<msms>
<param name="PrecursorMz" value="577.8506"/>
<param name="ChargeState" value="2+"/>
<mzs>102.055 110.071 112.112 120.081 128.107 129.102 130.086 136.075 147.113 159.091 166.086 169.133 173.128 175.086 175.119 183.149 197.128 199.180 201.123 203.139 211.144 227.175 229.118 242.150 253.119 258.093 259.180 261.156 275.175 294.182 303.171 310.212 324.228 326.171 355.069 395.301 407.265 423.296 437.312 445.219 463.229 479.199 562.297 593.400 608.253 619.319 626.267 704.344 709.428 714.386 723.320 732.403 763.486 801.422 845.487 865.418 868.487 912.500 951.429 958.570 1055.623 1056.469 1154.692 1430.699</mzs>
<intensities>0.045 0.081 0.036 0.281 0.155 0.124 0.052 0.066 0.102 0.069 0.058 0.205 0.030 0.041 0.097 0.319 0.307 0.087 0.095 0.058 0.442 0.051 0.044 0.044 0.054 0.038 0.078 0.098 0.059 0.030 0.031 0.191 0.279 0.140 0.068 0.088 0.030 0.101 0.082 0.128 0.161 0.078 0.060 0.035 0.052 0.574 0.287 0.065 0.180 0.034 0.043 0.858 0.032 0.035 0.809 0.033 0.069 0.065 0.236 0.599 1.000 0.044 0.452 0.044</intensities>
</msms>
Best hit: VPIILGMGGIGK [likely, 70%]
Neutral mass: 1153.687 Da
Interpreted peaks:
m/z 129.102: y1-18
m/z 130.086: y1-17
m/z 147.113: y1
m/z 169.133: a2
m/z 183.149: PI-28 internal
m/z 197.128: b2
m/z 199.180: II-28 internal
m/z 211.144: PI internal
m/z 227.175: II internal
m/z 310.212: b3
m/z 324.228: PII internal
m/z 395.301: a4
m/z 423.296: b4
m/z 437.312: PIIL internal
m/z 562.297: y6
m/z 593.400: b6
m/z 619.319: y7
m/z 732.403: y8
m/z 845.487: y9
m/z 958.570: y10
m/z 1055.623: y11
m/z 1154.692: precursor

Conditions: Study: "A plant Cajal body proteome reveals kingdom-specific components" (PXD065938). The origin of the sample is Nicotiana benthamiana. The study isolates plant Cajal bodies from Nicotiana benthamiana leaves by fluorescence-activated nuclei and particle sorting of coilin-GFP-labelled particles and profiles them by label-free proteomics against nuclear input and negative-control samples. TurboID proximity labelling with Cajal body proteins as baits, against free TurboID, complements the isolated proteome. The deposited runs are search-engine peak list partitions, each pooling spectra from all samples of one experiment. Conditions of this sample: material: leaf nuclear fractions and isolated Cajal bodies; extract: fluorescence-activated sorted nuclei and particles, crosslink reversed; method: label-free, Orbitrap Exploris 480, top20 HCD; pooled peak list. Enzyme: trypsin. Charge deconvolution was applied to those fragments whose charge was readable.